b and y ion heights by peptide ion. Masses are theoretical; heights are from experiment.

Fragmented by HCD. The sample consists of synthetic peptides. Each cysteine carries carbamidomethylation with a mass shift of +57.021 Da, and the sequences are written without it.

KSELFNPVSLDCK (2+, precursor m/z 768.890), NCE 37
147.113 330 y1
216.134 100 b2
307.143 999 y2
345.177 90 b3
422.170 370 y3
458.261 120 b4
535.254 150 y4
605.329 120 b5
622.286 509 y5
719.372 190 b6
721.355 70 y6
816.425 30 b7
818.408 679 y7
932.451 130 y8
1002.525 30 b9
1079.519 90 y9
1192.603 40 y10
1230.636 50 b11

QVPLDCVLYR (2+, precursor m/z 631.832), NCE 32
175.119 80 y1
228.134 160 b2
338.182 50 y2
451.266 40 y3
518.268 509 y8^2
550.335 40 y4
710.365 190 y5
825.392 300 y6
938.476 140 y7
1035.529 999 y8

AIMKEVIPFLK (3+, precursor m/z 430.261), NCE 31
147.113 130 y1
185.128 140 b2
252.663 320 y4^2
260.197 310 y2
316.169 40 b3
407.265 190 y3
444.264 60 b4
487.308 70 y8^2
504.318 999 y4
552.828 20 y9^2
573.307 270 b5
617.402 40 y5
672.375 589 b6
716.471 40 y6
785.459 20 b7
845.513 100 y7
973.608 20 y8

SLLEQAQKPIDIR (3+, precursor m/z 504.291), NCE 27
175.119 20 y1
201.123 310 b2
288.203 470 y2
307.187 30 y5^2
314.207 40 b3
371.235 20 y6^2
403.230 10 y3
470.782 40 y8^2
534.812 130 y9^2
599.333 290 y10^2
613.367 140 y5
655.875 999 y11^2
712.417 20 y12^2
741.462 30 y6
869.520 20 y7
940.557 20 y8

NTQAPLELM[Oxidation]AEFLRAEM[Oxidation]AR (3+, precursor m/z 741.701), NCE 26
216.098 50 b2
344.156 90 b3
415.194 150 b4
678.824 20 y11^2
735.366 60 y12^2
799.887 50 y13^2
856.429 40 y14^2
904.955 999 y15^2
940.474 360 y16^2
1004.503 140 y17^2

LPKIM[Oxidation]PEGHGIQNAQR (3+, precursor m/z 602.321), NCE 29
175.119 176 y1
211.144 235 b2
339.239 294 b3
374.215 59 y3
452.323 117 b4
462.244 176 y8^2
488.258 235 y4
490.755 235 y9^2
510.271 176 b9^2
538.781 235 b10^2
595.324 117 b11^2
599.359 117 b5
603.802 999 y11^2
616.316 529 y5
677.320 470 y12^2
729.400 176 y6
733.862 529 y13^2
786.422 822 y7
797.910 646 y14^2
846.436 352 y15^2
882.475 59 b8
980.502 59 y9
1206.597 235 y11

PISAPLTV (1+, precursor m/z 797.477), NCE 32
211.144 709 b2
219.134 280 y2
298.176 410 b3
332.218 60 y3
369.213 450 b4
429.271 999 y4
466.266 130 b5
500.308 140 y5
579.350 70 b6
587.340 20 y6
680.398 60 b7

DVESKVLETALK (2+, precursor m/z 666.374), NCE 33
147.113 530 y1
215.103 939 b2
260.197 379 y2
331.234 166 y3
344.145 363 b3
431.177 182 b4
432.282 379 y4
451.289 121 y8^2
494.806 348 y9^2
501.261 45 b9^2
536.780 15 b10^2
559.327 409 y10^2
561.324 288 y5
608.861 318 y11^2
658.341 379 b6
674.408 787 y6
771.425 121 b7
773.477 999 y7
900.467 91 b8
901.572 333 y8
988.604 681 y9
1001.515 61 b9
1072.552 136 b10
1117.646 484 y10
1185.636 45 b11

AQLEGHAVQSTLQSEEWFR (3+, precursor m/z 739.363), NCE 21
175.119 130 y1
200.103 270 b2
313.187 60 b3
322.187 170 y2
403.711 20 b8^2
427.196 20 y6^2
442.230 20 b4
467.741 220 b9^2
491.225 210 y7^2
499.251 10 b5
508.267 230 y3
511.257 90 b10^2
547.767 250 y8^2
561.781 260 b11^2
598.291 50 y9^2
618.323 230 b12^2
636.310 20 b6
637.309 270 y4
641.807 40 y10^2
682.352 400 b13^2
705.836 70 y11^2
707.347 40 b7
725.868 220 b14^2
766.352 300 y5
790.389 50 b15^2
790.889 60 y13^2
806.416 190 b8
853.384 999 y6
854.910 120 b16^2
887.929 40 y15^2
934.474 180 b9
947.950 70 b17^2
952.450 100 y16^2
981.442 979 y7
1008.992 310 y17^2
1021.506 100 b10
1094.526 270 y8
1122.554 140 b11
1195.574 40 y9
1235.638 160 b12
1282.606 80 y10
1363.696 30 b13
1410.665 10 y11

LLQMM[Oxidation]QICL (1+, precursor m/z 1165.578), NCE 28
227.175 50 b2
292.133 140 y2
355.234 350 b3
486.274 160 b4
533.275 130 y4
633.310 490 b5
680.311 210 y5
761.368 999 b6
811.351 120 y6
874.453 779 b7
939.410 70 y7
1034.483 140 b8

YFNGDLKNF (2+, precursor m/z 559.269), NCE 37
166.086 999 y1
261.158 70 y4^2
280.129 230 y2
311.139 260 b2
408.224 400 y3
521.308 180 y4
693.357 100 y6
807.400 190 y7

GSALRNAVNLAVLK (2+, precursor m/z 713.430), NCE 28
147.113 460 y1
260.197 969 y2
359.265 320 y3
430.302 170 y4
442.241 220 b9^2
485.283 140 b5
498.783 559 b10^2
534.301 989 b11^2
543.386 20 y5
583.836 370 b12^2
599.326 30 b6
640.378 70 b13^2
657.429 30 y6
670.363 30 b7
756.498 20 y7
769.432 140 b8
883.474 240 b9
941.578 50 y9
996.559 180 b10
1067.596 679 b11
1166.664 999 b12
1279.748 500 b13

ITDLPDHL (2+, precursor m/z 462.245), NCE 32
132.102 120 y1
215.139 240 b2
269.161 539 y2
330.166 160 b3
384.188 80 y3
481.241 999 y4
594.325 400 y5
709.352 350 y6
792.389 50 b7
810.399 490 y7

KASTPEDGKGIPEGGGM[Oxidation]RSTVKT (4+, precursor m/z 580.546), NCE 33
120.066 320 y1
200.139 80 b2
248.160 260 y2
388.219 180 b4
412.540 180 y12^3
486.243 260 b10^2
505.258 120 y10^2
530.947 120 y16^3
542.785 200 b11^2
569.289 80 y17^3
569.780 80 y11^2
614.314 80 b6
618.306 999 y12^2
644.655 380 y19^3
658.318 160 b20^3
691.341 280 b21^3
703.359 160 y14^2
707.348 140 y21^3
729.341 200 b7
731.027 120 y22^3
734.039 80 b22^3
786.363 60 b8
795.917 60 y16^2
853.431 60 y17^2
914.458 60 b9
966.478 100 y19^2
1009.510 60 y10
1084.563 100 b11